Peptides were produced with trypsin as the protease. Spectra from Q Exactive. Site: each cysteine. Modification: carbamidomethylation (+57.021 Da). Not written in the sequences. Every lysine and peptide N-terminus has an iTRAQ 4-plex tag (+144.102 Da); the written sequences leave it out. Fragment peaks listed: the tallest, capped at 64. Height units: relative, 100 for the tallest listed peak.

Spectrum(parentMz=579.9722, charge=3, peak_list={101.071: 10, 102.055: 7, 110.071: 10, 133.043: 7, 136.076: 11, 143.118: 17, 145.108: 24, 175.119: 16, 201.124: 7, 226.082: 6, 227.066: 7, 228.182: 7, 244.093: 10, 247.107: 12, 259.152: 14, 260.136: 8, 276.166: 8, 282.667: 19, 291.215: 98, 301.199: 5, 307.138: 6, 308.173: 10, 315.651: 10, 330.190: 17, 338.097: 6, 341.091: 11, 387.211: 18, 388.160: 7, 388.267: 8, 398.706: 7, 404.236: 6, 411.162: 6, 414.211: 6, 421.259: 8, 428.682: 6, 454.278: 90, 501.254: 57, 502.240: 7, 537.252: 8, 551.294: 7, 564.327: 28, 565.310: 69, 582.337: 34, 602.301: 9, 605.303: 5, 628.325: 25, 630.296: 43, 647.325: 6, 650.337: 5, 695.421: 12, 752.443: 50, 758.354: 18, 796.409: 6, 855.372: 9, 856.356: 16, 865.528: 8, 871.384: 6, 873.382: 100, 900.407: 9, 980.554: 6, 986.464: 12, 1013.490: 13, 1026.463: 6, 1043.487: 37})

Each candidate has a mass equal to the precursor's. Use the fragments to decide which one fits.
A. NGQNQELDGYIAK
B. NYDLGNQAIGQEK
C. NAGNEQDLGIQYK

Candidate C: NAGNEQDLGIQYK. b and y ions matched in the spectrum: 4 for A, 4 for B and 16 for C.

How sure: confident
Fragment matches:
101.071 → Imm-Q
102.055 → Imm-E
136.076 → Imm-Y
145.108 → tag ion
226.082 → internal NE-H2O
244.093 → internal NE
259.152 → b1+
291.215 → y1+
330.190 → b2+
387.211 → b3+
454.278 → y2+
501.254 → b4+
564.327 → y3-H2O+
565.310 → y3-NH3+
582.337 → y3+
602.301 → a5+
630.296 → b5+
695.421 → y4+
752.443 → y5+
758.354 → b6+
855.372 → b7-H2O+
856.356 → b7-NH3+
865.528 → y6+
873.382 → b7+
980.554 → y7+
986.464 → b8+
1026.463 → b9-NH3+
1043.487 → b9+